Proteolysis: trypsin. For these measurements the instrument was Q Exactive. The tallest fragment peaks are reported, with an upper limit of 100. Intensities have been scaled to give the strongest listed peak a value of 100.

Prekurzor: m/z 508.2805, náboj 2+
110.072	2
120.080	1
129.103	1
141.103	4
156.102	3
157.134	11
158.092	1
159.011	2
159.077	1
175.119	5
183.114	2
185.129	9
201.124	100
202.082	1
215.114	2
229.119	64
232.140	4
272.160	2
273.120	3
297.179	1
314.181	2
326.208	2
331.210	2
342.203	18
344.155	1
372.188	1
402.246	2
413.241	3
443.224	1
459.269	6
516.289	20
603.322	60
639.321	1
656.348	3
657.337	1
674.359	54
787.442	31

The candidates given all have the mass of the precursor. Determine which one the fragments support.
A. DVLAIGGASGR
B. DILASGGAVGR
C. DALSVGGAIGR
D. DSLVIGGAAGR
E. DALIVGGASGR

Final answer: B, DILASGGAVGR. In terms of matched b and y ions, the counts are 2 for A, 12 for B, 2 for C, 2 for D and 4 for E.

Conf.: 99%
Explained peaks:
175.119 y1+
232.140 y2+
331.210 y3+
402.246 y4+
459.269 y5+
516.289 y6+
603.322 y7+
674.359 y8+
787.442 y9+
229.119 b2+
342.203 b3+
413.241 b4+
158.092 y1-NH3+
215.114 y2-NH3+
314.181 y3-NH3+
656.348 y8-H2O+
657.337 y8-NH3+
201.124 a2+
157.134 internal-LA-CO
159.077 internal-AS
185.129 internal-LA
202.082 internal-SGG
272.160 internal-LAS
273.120 internal-ASGG